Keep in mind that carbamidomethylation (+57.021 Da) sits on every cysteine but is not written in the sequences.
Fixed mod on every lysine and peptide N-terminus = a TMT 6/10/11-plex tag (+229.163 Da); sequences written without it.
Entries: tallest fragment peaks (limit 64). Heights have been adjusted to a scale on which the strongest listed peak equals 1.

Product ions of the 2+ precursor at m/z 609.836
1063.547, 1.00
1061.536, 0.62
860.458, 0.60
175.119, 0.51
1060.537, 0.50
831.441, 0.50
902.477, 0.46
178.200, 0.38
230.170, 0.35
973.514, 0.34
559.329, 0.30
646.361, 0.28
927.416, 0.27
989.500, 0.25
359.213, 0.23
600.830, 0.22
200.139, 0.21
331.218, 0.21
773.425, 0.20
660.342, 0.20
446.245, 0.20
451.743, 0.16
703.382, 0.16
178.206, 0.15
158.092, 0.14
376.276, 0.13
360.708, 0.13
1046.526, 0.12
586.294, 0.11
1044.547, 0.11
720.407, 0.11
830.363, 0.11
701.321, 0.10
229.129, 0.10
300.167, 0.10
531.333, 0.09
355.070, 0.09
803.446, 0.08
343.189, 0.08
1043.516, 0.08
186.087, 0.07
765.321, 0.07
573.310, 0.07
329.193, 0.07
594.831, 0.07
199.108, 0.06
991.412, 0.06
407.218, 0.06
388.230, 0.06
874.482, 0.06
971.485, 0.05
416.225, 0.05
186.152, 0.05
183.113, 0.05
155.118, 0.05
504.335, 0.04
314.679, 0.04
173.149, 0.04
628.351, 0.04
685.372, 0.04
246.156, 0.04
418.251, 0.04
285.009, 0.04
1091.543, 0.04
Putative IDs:
- ESLSGQAAAR (0.99)
Formula: C47[13C]4H88N15[15N]O18
Theoretical neutral mass: 1217.6567 Da
Share of listed intensity explained: 51%
Bond coverage: 9 of 9
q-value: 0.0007
Organism: Mus musculus
Neutral mass: 1217.657 Da
Fragment annotation: 175.12 y1, 246.16 y2, 388.23 y4, 573.31 y6, 660.34 y7, 773.43 y8, 860.46 y9, 359.21 b1, 446.25 b2, 559.33 b3, 646.36 b4, 703.38 b5, 831.44 b6, 902.48 b7, 973.51 b8, 1044.55 b9, 158.09 y1-NH3, 229.13 y2-NH3, 300.17 y3-NH3, 628.35 b4-H2O, 685.37 b5-H2O, 331.22 a1, 418.25 a2, 531.33 a3, 803.45 a6, 874.48 a7, 600.83 prec-H2O^2, 186.09 internal-GQ, 230.17 intact tag

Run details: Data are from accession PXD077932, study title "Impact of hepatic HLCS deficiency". The sample under study is from Mus musculus. Proteins were digested with trypsin. Measured on Orbitrap Fusion Lumos (HCD).